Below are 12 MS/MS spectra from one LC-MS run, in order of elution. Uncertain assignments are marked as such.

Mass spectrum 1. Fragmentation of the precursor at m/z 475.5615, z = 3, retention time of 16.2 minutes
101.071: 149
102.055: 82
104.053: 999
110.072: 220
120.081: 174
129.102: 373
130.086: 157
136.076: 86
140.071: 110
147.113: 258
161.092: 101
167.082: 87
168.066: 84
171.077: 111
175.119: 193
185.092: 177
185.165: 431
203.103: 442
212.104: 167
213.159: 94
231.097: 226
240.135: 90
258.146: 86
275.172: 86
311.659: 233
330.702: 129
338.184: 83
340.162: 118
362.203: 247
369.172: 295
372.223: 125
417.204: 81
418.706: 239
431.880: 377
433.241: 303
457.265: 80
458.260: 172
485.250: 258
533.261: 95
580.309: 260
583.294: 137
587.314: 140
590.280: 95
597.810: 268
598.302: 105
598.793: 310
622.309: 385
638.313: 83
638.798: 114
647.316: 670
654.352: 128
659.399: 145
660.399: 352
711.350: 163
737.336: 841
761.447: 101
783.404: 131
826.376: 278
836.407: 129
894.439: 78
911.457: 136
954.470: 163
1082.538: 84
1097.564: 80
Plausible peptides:
1) MPNQKDMFASQK, 99%
Modified residues: none
Source protein: Molecular chaperone (Amuc_1789, B2UMQ1)
Position in protein: 121-132
Residues whose order the peaks leave open: none
Fragment matches: 147.113 = y1, 275.172 = y2, 362.203 = y3, 433.241 = y4, 580.309 = y5, 711.350 = y6, 826.376 = y7, 954.470 = y8, 1082.538 = y9, 598.793 = y10^2+, 647.316 = y11^2+, 431.880 = y11^3+, 129.102 = y1-H2O, 130.086 = y1-NH3, 258.146 = y2-NH3, 533.261 = y9-NH3^2+, 590.280 = y10-NH3^2+, 638.313 = y11-H2O^2+, 638.798 = y11-NH3^2+, 340.162 = internal PNQ, 101.071 = Q immonium, 104.053 = M immonium, 120.081 = F immonium
Further peaks fit a co-eluting peptide: LVDHFYR, 2+, precursor 475.25. Ions: 175.119 = y1, 213.159 = b2, 338.184 = y2, 485.250 = y3, 622.309 = y4, 737.336 = y5, 836.407 = y6

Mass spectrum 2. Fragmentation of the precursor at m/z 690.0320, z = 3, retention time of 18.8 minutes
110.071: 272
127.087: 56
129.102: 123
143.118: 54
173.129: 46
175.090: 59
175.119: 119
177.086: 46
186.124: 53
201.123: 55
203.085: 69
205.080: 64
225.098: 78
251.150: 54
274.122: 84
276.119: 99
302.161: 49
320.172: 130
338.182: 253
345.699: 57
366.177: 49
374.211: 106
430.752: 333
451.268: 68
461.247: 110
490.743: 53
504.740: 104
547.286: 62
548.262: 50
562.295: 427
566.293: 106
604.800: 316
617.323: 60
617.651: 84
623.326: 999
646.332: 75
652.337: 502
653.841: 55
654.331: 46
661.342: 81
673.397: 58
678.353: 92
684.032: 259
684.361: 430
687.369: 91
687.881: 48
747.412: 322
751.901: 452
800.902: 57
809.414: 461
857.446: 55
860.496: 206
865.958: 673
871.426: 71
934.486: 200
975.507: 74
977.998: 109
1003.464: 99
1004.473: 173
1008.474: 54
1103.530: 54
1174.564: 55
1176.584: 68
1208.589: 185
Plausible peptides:
1) LSHLDERELDLGKTANTR, 99%
Modified residues: none
Source protein: Cysteine--tRNA ligase (cysS, B2UQX2)
Position in protein: 155-172
Residues whose order the peaks leave open: E6-E8, A15-T17
Fragment matches: 175.119 = y1, 461.247 = y4, 562.295 = y5, 345.699 = y6^2+, 747.412 = y7, 374.211 = y7^2+, 860.496 = y8, 430.752 = y8^2+, 751.901 = y13^2+, 809.414 = y14^2+, 865.958 = y15^2+, 934.486 = y16^2+, 623.326 = y16^3+, 977.998 = y17^2+, 201.123 = b2, 338.182 = b3, 451.268 = b4, 566.293 = b5, 490.743 = b8^2+, 547.286 = b9^2+, 1208.589 = b10, 604.800 = b10^2+, 661.342 = b11^2+, 800.902 = y14-NH3^2+, 857.446 = y15-NH3^2+, 320.172 = b3-H2O, 652.337 = b11-H2O^2+, 173.129 = a2, 684.032 = precursor-H2O^3+, 684.361 = precursor-NH3^3+, 186.124 = internal GK, 225.098 = internal SH, 251.150 = internal HL, 366.177 = internal HLD, 110.071 = H immonium

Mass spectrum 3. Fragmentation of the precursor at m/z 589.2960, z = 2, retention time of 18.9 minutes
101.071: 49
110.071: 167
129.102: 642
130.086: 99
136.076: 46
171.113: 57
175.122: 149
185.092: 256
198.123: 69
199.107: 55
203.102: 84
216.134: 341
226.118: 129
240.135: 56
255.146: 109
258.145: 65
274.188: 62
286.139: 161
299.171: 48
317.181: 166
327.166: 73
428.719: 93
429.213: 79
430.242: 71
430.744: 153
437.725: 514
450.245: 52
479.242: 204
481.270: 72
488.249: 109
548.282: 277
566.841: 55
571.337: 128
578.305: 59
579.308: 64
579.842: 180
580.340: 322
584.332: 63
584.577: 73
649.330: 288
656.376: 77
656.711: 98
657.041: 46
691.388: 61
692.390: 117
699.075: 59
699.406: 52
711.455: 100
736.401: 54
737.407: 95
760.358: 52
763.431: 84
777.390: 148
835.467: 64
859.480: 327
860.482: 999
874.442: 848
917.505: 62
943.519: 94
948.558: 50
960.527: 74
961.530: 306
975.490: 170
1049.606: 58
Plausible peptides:
1) TTTPQTPFER, 99%
Modified residues: none
Source protein: ExsB family protein (Amuc_1595, B2ULM8)
Position in protein: 2-11
Residues whose order the peaks leave open: P7-E9
Fragment matches: 175.122 = y1, 548.282 = y4, 649.330 = y5, 777.390 = y6, 437.725 = y7^2+, 975.490 = y8, 488.249 = y8^2+, 203.102 = b2, 760.358 = y6-NH3, 428.719 = y7-H2O^2+, 429.213 = y7-NH3^2+, 479.242 = y8-H2O^2+, 185.092 = b2-H2O, 286.139 = b3-H2O, 327.166 = internal TPQ, 101.071 = Q immonium
Further peaks fit a co-eluting peptide: SKTPALQAFGR, 2+, precursor 588.33. Ions: 216.134 = b2, 317.181 = b3, 450.245 = y4, 578.305 = y5, 691.388 = y6, 859.480 = y8, 960.527 = y9

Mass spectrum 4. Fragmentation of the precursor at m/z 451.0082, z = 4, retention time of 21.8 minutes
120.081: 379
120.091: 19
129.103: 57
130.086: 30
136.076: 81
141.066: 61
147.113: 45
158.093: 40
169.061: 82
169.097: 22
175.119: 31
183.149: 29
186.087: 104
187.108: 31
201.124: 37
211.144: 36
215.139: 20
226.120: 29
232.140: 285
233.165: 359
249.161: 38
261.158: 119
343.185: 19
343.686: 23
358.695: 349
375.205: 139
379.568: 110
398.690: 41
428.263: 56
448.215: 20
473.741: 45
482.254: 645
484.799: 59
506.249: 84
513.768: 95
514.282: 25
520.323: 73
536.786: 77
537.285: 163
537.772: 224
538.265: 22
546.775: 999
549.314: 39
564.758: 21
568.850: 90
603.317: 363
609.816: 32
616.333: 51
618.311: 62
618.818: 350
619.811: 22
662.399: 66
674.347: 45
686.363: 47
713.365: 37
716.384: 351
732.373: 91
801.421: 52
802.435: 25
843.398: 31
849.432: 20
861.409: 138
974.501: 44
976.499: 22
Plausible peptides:
1) IAHLNLLPQGQPERSK, 90%
Modified residues: none
Source protein: 4Fe-4S ferredoxin iron-sulfur binding domain protein (Amuc_0984, B2UQS8)
Position in protein: 186-201
Residues whose order the peaks leave open: I1-N5, P8-Q9, G10-Q11, P12-S15
Fragment matches: 147.113 = y1, 616.333 = y5, 801.421 = y7, 513.768 = y9^2+, 549.314 = b5, 662.399 = b6, 129.103 = y1-H2O, 130.086 = y1-NH3, 428.263 = b8-NH3^2+

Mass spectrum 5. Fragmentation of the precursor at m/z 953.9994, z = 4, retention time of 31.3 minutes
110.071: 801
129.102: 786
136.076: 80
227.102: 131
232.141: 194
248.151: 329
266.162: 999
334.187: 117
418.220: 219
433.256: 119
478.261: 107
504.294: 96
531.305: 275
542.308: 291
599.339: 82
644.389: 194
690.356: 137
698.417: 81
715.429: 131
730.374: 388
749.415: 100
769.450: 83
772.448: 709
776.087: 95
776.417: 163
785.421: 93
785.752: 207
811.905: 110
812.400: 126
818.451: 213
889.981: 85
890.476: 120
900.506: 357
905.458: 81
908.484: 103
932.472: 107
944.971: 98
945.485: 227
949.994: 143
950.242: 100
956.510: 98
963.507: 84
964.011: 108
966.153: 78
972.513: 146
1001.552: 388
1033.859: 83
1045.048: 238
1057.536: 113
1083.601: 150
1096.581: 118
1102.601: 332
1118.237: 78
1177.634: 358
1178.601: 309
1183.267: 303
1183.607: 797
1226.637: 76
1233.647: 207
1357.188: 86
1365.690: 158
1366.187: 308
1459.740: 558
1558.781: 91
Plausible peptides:
1) HKPVHVAADKPGFLSTEKTFYPEMTTQGAILWGR, 98%
Modified residues: none
Source protein: PEGA domain-containing protein (Amuc_1752, B2UML4)
Position in protein: 59-92
Residues whose order the peaks leave open: H1-K2, P3-H5, A8-D9, P11-L14, S15-F20, P22-E23, G33-R34
Fragment matches: 232.141 = y2, 418.220 = y3, 531.305 = y4, 644.389 = y5, 715.429 = y6, 772.448 = y7, 900.506 = y8, 1001.552 = y9, 1102.601 = y10, 1233.647 = y11, 1459.740 = y13, 730.374 = y13^2+, 811.905 = y14^2+, 1365.690 = y24^2+, 1183.267 = y32^3+, 266.162 = b2, 599.339 = b5, 698.417 = b6, 769.450 = b7, 478.261 = b9^2+, 1083.601 = b10, 542.308 = b10^2+, 749.415 = b14^2+, 1177.634 = b21^2+, 785.421 = b21^3+, 1357.188 = y24-NH3^2+, 248.151 = b2-H2O, 963.507 = b18-NH3^2+, 227.102 = internal PE, 334.187 = internal PVH, 433.256 = internal PVHV, 504.294 = internal PVHVA, 110.071 = H immonium, 136.076 = Y immonium, 785.752 = b21^3+ isotope, 812.400 = y14^2+ isotope, 964.011 = b18-NH3^2+ isotope, 1183.607 = y32^3+ isotope, 1366.187 = y24^2+ isotope

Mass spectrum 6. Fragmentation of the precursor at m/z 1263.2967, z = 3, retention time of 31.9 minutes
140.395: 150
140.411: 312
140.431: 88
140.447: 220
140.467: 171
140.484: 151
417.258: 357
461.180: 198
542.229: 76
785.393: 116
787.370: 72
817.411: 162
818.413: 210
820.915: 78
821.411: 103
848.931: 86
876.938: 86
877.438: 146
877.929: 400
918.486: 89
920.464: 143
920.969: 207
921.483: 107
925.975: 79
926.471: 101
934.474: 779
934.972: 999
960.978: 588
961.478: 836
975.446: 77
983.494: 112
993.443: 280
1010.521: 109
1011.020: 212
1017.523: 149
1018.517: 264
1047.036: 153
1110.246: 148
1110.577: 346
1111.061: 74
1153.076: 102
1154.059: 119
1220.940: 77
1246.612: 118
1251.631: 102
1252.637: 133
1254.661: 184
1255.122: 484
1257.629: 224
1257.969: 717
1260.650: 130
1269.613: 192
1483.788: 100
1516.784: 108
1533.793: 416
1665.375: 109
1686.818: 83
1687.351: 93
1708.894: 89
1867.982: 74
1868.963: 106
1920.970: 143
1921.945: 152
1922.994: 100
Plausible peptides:
1) CKNDKRPEILGAEDANLPAGPDTISYTSWLDNRK, 90%
Modified residues: none
Source protein: Prepilin-type N-terminal cleavage/methylation domain-containing protein (Amuc_0563, B2UPC3)
Position in protein: 120-153
Residues whose order the peaks leave open: C1-D4, K5-G11, A12-D14, P18-A19, P21-D22, T23-I24, S25-T27, S28-D31, N32-K34
Fragment matches: 417.258 = y3, 918.486 = y7, 1269.613 = y10, 876.938 = y15^2+, 1920.970 = y17, 960.978 = y17^2+, 1017.523 = y18^2+, 461.180 = b4, 1254.661 = b11, 785.393 = b14^2+, 820.915 = b15^2+, 877.929 = b16^2+, 934.474 = b17^2+, 1018.517 = b19^2+, 1047.036 = b20^2+, 1153.076 = b22^2+, 1251.631 = y10-H2O, 1257.629 = precursor-NH3^3+, 821.411 = b15^2+ isotope, 877.438 = y15^2+ isotope, 934.972 = b17^2+ isotope, 961.478 = y17^2+ isotope, 1252.637 = y10-H2O isotope, 1257.969 = precursor-NH3^3+ isotope

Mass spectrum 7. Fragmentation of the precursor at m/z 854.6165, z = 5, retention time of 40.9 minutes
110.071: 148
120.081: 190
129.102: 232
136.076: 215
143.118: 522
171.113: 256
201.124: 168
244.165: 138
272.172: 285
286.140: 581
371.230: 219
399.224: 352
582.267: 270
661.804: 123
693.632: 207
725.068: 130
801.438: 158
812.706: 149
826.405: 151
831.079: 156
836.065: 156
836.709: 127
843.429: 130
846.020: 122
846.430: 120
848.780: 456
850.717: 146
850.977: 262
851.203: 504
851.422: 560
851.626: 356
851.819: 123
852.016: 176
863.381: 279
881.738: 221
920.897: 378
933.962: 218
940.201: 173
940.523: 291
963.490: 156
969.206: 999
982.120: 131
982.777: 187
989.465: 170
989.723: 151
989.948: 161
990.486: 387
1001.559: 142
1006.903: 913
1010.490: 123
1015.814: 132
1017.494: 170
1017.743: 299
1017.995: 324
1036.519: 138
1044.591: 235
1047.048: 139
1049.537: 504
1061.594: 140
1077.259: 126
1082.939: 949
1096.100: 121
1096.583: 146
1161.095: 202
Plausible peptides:
1) TTLSERILFYTGMIHKIGETHDGSTTTDWMEQERER, 90%
Modified residues: none
Source protein: Elongation factor G (fusA, B2UMU2)
Position in protein: 31-66
Residues whose order the peaks leave open: T1-I7, L8-F9, G12-I14, H15-E19, T20-H21, G23-D28, W29-R36
Fragment matches: 582.267 = y8^2+, 863.381 = y14^2+, 920.897 = y15^2+, 693.632 = y17^3+, 881.738 = y22^3+, 982.120 = y25^3+, 1015.814 = y26^3+, 801.438 = b7, 1061.594 = b9, 1096.100 = b19^2+, 848.780 = b22^3+, 1044.591 = b9-NH3, 851.203 = precursor-NH3^5+, 110.071 = H immonium, 120.081 = F immonium, 136.076 = Y immonium

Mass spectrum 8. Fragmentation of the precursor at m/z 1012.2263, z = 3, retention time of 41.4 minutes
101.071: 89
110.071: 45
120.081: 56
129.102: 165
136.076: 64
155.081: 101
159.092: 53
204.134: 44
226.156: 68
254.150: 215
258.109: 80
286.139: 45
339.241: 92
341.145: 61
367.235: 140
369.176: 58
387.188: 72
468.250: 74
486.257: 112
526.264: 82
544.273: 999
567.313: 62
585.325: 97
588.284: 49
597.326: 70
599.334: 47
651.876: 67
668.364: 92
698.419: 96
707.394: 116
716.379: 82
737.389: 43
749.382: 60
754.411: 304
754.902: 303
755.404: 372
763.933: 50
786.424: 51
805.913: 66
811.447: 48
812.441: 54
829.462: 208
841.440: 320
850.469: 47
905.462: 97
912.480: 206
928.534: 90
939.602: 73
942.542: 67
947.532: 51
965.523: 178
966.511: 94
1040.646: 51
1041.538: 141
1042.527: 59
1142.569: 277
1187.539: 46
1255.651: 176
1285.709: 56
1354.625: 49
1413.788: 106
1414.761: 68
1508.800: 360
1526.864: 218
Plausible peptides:
1) VGETVVIKITNMQIPGVITEASPIPGADGK, 99%
Modified residues: none
Source protein: HlyD family efflux transporter periplasmic adaptor subunit (Amuc_0694, B2UPZ6)
Position in protein: 335-364
Residues whose order the peaks leave open: V1-E3, I7-T10, N11-Q13, P15-V17, T19-E20, P23-I24, P25-D28, G29-K30
Fragment matches: 204.134 = y2, 544.273 = y6, 754.411 = y8, 841.440 = y9, 912.480 = y10, 1142.569 = y12, 1255.651 = y13, 1508.800 = y16, 754.902 = y16^2+, 811.447 = y17^2+, 286.139 = b3, 387.188 = b4, 486.257 = b5, 585.325 = b6, 1040.646 = b10, 1413.788 = b13, 707.394 = b13^2+, 1526.864 = b14, 763.933 = b14^2+, 526.264 = y6-H2O, 737.389 = y8-NH3, 369.176 = b4-H2O, 468.250 = b5-H2O, 567.313 = b6-H2O, 129.102 = a2, 155.081 = internal PG, 254.150 = internal PGV, 341.145 = internal PGAD, 367.235 = internal IPGV, 597.326 = internal PGVITE, 101.071 = Q immonium, 755.404 = y16^2+ isotope

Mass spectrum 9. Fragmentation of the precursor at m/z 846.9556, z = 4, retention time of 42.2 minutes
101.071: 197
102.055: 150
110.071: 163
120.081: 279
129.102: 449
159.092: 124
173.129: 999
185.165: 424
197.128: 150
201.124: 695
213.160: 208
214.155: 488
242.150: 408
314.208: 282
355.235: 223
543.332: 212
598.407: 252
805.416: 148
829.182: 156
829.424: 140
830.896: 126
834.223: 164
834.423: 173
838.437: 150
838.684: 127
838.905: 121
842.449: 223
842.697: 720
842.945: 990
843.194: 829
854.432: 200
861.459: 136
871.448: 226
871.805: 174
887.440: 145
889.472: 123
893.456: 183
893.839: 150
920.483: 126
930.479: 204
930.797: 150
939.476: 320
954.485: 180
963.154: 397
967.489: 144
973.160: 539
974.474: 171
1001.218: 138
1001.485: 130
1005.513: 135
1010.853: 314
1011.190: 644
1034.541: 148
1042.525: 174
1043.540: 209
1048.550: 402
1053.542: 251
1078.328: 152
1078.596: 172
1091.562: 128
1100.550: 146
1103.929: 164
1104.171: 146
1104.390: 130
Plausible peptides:
1) QIILGAIDKMWQEHLYNMDSLREGVRLR, 90%
Modified residues: none
Source protein: Protein translocase subunit SecA (secA, B2UPV6)
Position in protein: 907-934
Residues whose order the peaks leave open: Q1-I2, G5-A6, I7-D8, K9-H14, L15-D19, S20-R28
Fragment matches: 543.332 = y9^2+, 861.459 = y14^2+, 854.432 = y20^3+, 930.479 = y22^3+, 973.160 = y24^3+, 1010.853 = y25^3+, 1048.550 = y26^3+, 242.150 = b2, 355.235 = b3, 101.071 = a1, 214.155 = a2, 842.449 = precursor-H2O^4+, 842.697 = precursor-NH3^4+, 102.055 = E immonium, 110.071 = H immonium, 159.092 = W immonium, 842.945 = precursor-NH3^4+ isotope, 843.194 = precursor-NH3^4+ 2nd isotope, 1011.190 = y25^3+ isotope

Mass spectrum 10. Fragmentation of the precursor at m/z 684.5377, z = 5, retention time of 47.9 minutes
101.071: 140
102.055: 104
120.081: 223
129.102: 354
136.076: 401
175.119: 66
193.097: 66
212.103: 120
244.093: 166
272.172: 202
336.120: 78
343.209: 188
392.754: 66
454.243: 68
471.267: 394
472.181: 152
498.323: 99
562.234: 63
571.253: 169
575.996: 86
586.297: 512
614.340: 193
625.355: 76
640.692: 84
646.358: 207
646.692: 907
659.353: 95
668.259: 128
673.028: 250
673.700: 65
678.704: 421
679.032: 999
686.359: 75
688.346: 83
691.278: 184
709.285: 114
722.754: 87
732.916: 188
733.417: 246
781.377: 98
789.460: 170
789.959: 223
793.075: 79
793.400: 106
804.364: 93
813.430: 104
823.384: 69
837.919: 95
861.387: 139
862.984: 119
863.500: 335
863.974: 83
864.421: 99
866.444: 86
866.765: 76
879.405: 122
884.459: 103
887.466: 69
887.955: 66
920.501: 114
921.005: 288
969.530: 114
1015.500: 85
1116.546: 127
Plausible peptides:
1) ENAHQELGYDVFNKVIADMKTMAQVDQAPR, 99%
Modified residues: none
Source protein: Translation initiation factor IF-3 (infC, B2UMJ5)
Position in protein: 140-169
Residues whose order the peaks leave open: E1-N2, A3-E6, L7-Y9, D10-K14, A17-D18, M19-K20, A23-V25
Fragment matches: 175.119 = y1, 272.172 = y2, 343.209 = y3, 471.267 = y4, 586.297 = y5, 884.459 = y8, 1015.500 = y9, 1116.546 = y10, 688.346 = y12^2+, 781.377 = y14^2+, 837.919 = y15^2+, 793.075 = y21^3+, 244.093 = b2, 709.285 = b6, 823.384 = b14^2+, 454.243 = y4-NH3, 562.234 = b5-H2O, 691.278 = b6-H2O, 804.364 = b7-H2O, 861.387 = b8-H2O, 102.055 = a1, 336.120 = internal GYD, 101.071 = Q immonium, 120.081 = F immonium, 136.076 = Y immonium

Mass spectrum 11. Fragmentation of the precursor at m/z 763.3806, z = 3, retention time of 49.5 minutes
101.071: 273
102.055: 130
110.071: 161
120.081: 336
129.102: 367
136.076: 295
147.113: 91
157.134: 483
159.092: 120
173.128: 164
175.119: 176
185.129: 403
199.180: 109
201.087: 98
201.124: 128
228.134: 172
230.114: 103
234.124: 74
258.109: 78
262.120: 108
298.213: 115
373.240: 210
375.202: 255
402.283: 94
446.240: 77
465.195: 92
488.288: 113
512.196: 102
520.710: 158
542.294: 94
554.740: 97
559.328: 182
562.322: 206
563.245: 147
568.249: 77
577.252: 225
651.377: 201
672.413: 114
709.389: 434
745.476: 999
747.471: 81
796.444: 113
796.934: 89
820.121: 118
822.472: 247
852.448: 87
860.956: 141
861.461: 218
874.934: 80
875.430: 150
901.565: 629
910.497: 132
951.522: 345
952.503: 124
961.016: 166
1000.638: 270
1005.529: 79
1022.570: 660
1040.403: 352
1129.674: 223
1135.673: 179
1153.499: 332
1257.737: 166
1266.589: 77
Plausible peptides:
1) EDGVMHDQQLIAELFSNTIK, 45%
2) EDGVMHDQQIIAELFSNTIK, 45%
I/L variants: identical fragment masses.
Fragment matches, taking the likeliest candidate: 147.113 = y1, 562.322 = y5, 709.389 = y6, 822.472 = y7, 951.522 = y8, 520.710 = b9^2+, 1153.499 = b10, 577.252 = b10^2+, 1266.589 = b11, 129.102 = y1-H2O, 1005.529 = y9-NH3, 512.196 = b9-NH3^2+, 568.249 = b10-H2O^2+, 102.055 = a1, 101.071 = Q immonium, 110.071 = H immonium, 120.081 = F immonium
Further peaks fit a co-eluting peptide: ALINFLLNTQTVENGYQEVGVPFVVKR, 4+, precursor 762.92. Ions: 175.119 = y1, 185.129 = b2, 298.213 = b3, 402.283 = y3, 559.328 = b5, 672.413 = b6, 745.476 = y6, 901.565 = y8, 1000.638 = y9, 1129.674 = y10, 1257.737 = y11

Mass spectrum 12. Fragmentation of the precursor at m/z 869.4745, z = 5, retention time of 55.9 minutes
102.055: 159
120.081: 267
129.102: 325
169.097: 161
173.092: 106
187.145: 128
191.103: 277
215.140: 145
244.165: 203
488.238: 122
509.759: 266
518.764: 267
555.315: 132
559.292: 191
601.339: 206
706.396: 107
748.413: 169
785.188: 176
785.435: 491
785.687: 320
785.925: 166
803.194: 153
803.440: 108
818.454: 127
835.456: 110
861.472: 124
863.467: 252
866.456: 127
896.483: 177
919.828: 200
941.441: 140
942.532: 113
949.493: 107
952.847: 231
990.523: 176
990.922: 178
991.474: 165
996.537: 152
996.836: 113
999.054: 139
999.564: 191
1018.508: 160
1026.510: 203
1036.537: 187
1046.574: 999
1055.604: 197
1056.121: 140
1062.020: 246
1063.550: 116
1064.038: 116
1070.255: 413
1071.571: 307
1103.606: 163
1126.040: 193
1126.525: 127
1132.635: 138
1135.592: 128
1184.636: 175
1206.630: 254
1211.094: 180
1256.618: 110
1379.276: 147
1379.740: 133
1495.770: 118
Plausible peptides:
1) ARPYLFSNSVAPAIVAASIKVLDLLEQSTEARDRVEANTK, 60%
2) other, 40%
Fragment matches: 919.828 = y25^3+, 952.847 = y26^3+, 1046.574 = y29^3+, 1070.255 = y30^3+, 601.339 = b5, 748.413 = b6, 835.456 = b7, 949.493 = b8, 1036.537 = b9, 518.764 = b9^2+, 1135.592 = b10, 1206.630 = b11, 129.102 = y1-H2O, 173.092 = y3-NH3^2+, 1071.571 = y9-NH3, 1018.508 = b9-H2O, 509.759 = b9-H2O^2+, 559.292 = b10-H2O^2+, 785.435 = b15-NH3^2+, 169.097 = internal AP, 102.055 = E immonium, 120.081 = F immonium

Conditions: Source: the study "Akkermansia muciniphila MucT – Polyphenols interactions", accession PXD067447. Biological source: Akkermansia muciniphila ATCC BAA-835. Sample details: strain: MucT (ATCC BAA-835); material: cells; medium: basal medium; treatment: vehicle control; time: 12 h. The proteins had been digested by trypsin. Acquisition details: instrument Orbitrap Exploris 480, fragmentation HCD.